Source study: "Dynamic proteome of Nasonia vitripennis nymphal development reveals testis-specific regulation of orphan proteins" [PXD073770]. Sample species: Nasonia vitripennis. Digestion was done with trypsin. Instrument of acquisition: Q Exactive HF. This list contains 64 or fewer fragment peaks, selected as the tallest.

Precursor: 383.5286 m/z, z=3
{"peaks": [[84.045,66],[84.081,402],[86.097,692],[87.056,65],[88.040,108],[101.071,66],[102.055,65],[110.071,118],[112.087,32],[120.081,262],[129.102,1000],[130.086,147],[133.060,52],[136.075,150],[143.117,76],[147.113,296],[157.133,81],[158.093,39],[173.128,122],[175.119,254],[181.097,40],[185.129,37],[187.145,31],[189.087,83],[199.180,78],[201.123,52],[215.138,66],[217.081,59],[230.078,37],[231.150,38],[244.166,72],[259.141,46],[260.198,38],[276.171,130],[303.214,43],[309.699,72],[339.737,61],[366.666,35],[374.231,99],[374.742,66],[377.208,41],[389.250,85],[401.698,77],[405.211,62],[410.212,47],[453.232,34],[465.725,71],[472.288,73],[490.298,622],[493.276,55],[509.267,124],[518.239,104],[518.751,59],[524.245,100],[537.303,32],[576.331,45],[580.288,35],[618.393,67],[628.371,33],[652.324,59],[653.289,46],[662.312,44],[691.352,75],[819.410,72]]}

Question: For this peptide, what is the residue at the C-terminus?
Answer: It is arginine (R).

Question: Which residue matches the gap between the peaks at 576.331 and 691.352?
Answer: The gap equals 115.021 and corresponds to aspartate (D), which has a residue mass of 115.027.

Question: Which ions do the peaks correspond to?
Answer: y(1) at 175.119, y(2) at 303.214, y(4) at 576.331, y(5) at 691.352, y(6) at 819.410, y(6) 2+ at 410.212, y(8) 2+ at 518.239, b(2) at 201.123, y(1)-NH3 at 158.093, y(6)-NH3 2+ at 401.698, y(7)-H2O 2+ at 465.725, a(2) at 173.128, E-H2O immonium at 84.045, K-NH3 immonium at 84.081, L/I immonium at 86.097, D immonium at 88.040, Q immonium at 101.071, E immonium at 102.055, R-NH3 immonium at 112.087

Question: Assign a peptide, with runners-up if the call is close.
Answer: LSEQDC(cam)IKR, probability 99%

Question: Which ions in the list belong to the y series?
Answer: y1, y2, y4, y5, y6 and y8.

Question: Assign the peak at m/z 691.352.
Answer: The m/z 691.352 peak is y(5), meaning the last 5 residues (DCIKR), charge 1+.